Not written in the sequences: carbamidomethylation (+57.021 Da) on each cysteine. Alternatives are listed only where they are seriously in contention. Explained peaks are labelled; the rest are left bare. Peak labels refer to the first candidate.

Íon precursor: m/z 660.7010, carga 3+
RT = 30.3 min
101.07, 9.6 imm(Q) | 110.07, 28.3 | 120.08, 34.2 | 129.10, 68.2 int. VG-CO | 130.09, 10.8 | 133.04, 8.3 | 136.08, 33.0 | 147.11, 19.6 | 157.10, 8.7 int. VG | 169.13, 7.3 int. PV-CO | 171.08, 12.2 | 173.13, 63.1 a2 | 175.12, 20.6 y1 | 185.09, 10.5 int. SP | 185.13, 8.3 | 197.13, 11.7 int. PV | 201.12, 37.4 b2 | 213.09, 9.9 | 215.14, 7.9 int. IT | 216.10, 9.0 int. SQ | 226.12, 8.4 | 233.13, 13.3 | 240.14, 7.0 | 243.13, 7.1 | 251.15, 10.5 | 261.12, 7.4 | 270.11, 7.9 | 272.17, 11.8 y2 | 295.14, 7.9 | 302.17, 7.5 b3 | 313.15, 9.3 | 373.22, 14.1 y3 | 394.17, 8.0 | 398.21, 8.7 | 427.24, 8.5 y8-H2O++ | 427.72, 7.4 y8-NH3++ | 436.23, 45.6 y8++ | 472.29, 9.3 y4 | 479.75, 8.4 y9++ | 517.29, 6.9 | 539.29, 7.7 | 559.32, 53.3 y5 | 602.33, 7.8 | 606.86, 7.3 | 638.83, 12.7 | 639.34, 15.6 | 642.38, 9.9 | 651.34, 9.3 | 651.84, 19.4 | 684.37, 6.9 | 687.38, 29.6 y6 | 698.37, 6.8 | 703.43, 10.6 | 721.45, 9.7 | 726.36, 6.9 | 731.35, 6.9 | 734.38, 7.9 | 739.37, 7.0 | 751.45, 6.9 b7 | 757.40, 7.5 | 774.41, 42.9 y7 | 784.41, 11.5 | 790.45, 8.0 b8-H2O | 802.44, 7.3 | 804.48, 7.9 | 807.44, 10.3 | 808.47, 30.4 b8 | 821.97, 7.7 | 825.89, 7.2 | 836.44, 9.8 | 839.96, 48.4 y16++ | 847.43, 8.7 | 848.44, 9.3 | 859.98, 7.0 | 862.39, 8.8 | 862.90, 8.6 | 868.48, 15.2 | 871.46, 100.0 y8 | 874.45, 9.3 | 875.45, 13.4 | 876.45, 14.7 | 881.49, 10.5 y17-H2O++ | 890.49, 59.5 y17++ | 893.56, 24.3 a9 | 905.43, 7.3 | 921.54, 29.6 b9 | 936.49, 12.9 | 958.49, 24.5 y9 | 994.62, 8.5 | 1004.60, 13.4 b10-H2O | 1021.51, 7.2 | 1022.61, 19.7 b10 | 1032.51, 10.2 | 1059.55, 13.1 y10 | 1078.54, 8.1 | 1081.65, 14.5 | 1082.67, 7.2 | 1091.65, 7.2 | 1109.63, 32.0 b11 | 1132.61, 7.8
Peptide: SITPRPVGITSPSQSVTPR - secure
Modifications: none
Theoretical neutral mass: 1979.0800 Da
Share of listed intensity explained: 57%
Residues whose order the peaks leave open: S1-I2, P4-V7

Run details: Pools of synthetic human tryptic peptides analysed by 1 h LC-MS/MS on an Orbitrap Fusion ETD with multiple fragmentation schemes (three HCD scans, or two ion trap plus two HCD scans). The sample: run type: standard. Frag. method: HCD. The peptides are synthetic standards.